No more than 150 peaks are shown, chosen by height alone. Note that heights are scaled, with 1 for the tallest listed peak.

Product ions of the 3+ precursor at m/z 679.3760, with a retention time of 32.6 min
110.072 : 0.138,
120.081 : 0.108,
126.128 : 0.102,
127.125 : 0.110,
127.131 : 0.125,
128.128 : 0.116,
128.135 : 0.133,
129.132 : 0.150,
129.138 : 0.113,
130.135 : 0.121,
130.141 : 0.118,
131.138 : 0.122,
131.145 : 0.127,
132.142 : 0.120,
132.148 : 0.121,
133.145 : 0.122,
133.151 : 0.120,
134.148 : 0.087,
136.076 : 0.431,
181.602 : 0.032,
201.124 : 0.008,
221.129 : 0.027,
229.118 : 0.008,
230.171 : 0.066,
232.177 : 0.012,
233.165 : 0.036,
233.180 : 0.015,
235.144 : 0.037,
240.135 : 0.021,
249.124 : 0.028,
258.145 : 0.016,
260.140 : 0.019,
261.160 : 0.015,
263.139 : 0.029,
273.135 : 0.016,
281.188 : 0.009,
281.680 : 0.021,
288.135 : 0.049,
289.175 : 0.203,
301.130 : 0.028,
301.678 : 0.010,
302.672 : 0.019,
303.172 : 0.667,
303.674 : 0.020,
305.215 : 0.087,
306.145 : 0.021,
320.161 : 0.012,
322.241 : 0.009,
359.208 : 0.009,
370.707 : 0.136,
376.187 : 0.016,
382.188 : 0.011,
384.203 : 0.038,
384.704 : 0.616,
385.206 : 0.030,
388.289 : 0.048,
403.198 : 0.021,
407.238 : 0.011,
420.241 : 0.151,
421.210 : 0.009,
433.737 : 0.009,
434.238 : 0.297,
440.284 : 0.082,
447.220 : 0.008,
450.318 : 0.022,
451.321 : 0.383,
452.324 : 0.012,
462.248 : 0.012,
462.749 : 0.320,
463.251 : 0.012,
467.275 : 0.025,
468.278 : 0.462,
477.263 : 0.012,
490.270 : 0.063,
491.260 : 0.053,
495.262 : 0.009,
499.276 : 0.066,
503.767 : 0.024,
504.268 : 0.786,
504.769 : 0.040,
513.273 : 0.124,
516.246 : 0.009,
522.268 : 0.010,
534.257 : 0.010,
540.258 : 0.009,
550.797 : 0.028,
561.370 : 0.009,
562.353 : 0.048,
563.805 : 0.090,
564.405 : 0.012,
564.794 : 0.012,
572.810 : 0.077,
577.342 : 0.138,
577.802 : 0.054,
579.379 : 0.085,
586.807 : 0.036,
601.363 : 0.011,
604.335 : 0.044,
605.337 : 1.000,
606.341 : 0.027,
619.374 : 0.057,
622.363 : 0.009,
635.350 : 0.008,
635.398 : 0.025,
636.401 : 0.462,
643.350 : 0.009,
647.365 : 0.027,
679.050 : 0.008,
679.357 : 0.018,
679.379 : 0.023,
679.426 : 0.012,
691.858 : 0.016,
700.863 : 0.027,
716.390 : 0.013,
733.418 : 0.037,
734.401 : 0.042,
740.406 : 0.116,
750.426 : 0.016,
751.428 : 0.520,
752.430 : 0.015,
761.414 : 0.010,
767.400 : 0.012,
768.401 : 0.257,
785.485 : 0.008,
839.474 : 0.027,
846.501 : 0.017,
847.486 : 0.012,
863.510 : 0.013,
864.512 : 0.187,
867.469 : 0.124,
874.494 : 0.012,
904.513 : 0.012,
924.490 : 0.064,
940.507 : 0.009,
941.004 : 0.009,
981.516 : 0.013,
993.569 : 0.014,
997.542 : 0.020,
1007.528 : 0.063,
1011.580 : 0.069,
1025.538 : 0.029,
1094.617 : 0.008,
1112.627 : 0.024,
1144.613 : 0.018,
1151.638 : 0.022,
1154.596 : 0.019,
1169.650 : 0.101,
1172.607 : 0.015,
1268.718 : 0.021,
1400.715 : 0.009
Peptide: [TMTpro]-YHYVGTFLDGQK[TMTpro]
Confidence in the match: confident, 99%
Formula: C83[13C]14H144N18[15N]4O25 | Calculated mass: 2035.1024 Da | Mass error: +1.8 ppm | Organism: Mus musculus | Neutral mass: 2035.106 Da
Identified fragments:
605.34 b2
504.27 b6-H2O++
303.17 b2++
384.70 b3++
751.43 y4
636.40 y3
468.28 b1
136.08 immonium Y
451.32 y1
462.75 b5++
434.24 b4++
768.40 b3
864.51 y5
129.13 tag reporter
577.34 a2
110.07 immonium H
128.14 tag reporter
131.15 tag reporter
127.13 tag reporter
867.47 b4
513.27 b6++
133.15 tag reporter
131.14 tag reporter
130.14 tag reporter
132.15 tag reporter
133.15 tag reporter
132.14 tag reporter
130.14 tag reporter
740.41 a3
128.13 tag reporter
129.14 tag reporter
127.13 tag reporter
120.08 immonium F
126.13 tag reporter
1169.65 y8
305.22 whole tag
134.15 tag reporter
579.38 y2
440.28 a1
1011.58 y6
924.49 b5
1007.53 b6-H2O
619.37 y3-NH3
577.80 b7-H2O++
288.14 internal GTF-H2O
562.35 y2-NH3
734.40 y4-NH3
504.77 b6-H2O++ 13C
235.14 internal YV-CO
733.42 y4-H2O
233.17 internal FL-CO
586.81 b7++
385.21 b3++ 13C
263.14 internal YV
1025.54 b6
249.12 internal TF
301.13 internal HY
700.86 b9++
606.34 b2 13C
839.47 a4
221.13 internal TF-CO
1112.63 y7
679.38 precursor+++
1151.64 y8-H2O
1268.72 y9
240.14 internal VGT-H2O
306.15 internal GTF
281.68 y2-NH3++
303.67 b2++ 13C
997.54 a6
1154.60 b7-H2O
1144.61 a7
846.50 y5-H2O
376.19 internal FLD
258.15 internal VGT
691.86 b9-H2O++
273.14 internal HY-CO
752.43 y4 13C
1172.61 b7
261.16 internal FL
993.57 y6-H2O
716.39 y10++
320.16 internal YVG
452.32 y1 13C
847.49 y5-NH3
463.25 b5++ 13C
1400.72 b9
561.37 y2-H2O
643.35 b8++
421.21 internal YVGT
229.12 internal LD
201.12 internal LD-CO
1094.62 y7-H2O

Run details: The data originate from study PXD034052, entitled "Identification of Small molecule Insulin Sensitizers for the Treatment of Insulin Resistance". The sample was obtained from Mus musculus. Conditions of this sample: multiplex: pooled TMTpro-16plex channels of mixed experimental conditions. Proteins were cut into peptides with trypsin. Setup: Orbitrap Eclipse, HCD.